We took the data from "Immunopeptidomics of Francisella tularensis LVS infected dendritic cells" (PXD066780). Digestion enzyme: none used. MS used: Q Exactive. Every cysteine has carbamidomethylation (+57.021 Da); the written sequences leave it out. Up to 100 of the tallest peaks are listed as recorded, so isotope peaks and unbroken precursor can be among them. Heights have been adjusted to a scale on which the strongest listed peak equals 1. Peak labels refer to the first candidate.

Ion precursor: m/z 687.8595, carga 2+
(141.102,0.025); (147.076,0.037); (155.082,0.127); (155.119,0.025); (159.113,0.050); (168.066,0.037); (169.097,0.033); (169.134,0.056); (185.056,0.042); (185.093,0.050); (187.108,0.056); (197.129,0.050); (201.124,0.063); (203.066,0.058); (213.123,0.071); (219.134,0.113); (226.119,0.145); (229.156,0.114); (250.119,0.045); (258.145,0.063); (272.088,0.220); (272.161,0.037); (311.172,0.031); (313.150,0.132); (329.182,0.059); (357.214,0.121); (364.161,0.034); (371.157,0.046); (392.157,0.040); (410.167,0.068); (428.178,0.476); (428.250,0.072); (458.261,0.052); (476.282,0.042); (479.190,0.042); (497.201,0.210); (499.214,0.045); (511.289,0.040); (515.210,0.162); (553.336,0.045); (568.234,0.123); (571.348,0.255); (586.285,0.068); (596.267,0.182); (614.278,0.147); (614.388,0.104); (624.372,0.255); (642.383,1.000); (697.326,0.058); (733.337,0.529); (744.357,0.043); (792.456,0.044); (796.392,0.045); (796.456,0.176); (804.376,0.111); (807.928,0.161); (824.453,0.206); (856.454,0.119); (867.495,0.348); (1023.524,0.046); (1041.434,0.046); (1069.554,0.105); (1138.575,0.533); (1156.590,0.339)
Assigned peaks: y2 at 219.134; y8 at 733.337; y9 at 804.376; b2 at 258.145; b3 at 357.214; b4 at 458.261; b5 at 571.348; b6 at 642.383; b8 at 796.456; b9 at 867.495; b11 at 1069.554; b12 at 1156.590; y2-H2O at 201.124; b5-H2O at 553.336; b6-H2O at 624.372; b12-H2O at 1138.575; a6 at 614.388; int. AP-CO at 141.102; int. PG at 155.082; int. SV-CO at 159.113; int. AP at 169.097; int. SD-H2O at 185.056; int. SV at 187.108; int. SD at 203.066; int. APG at 226.119; int. PGAS at 313.150; int. PGASD at 428.178; int. PGASDS at 515.210
Best match: KEVTLAPGASDSVT
Est. probability: 0.99
Alternative assignments: none
Modifications: none | Mass error: +0.5 ppm | Intensity explained: 67% | Source protein: Protein-glutamine gamma-glutamyltransferase K (Tgm1, Q9JLF6) | Protein positions: 633-646 | Species: Mus musculus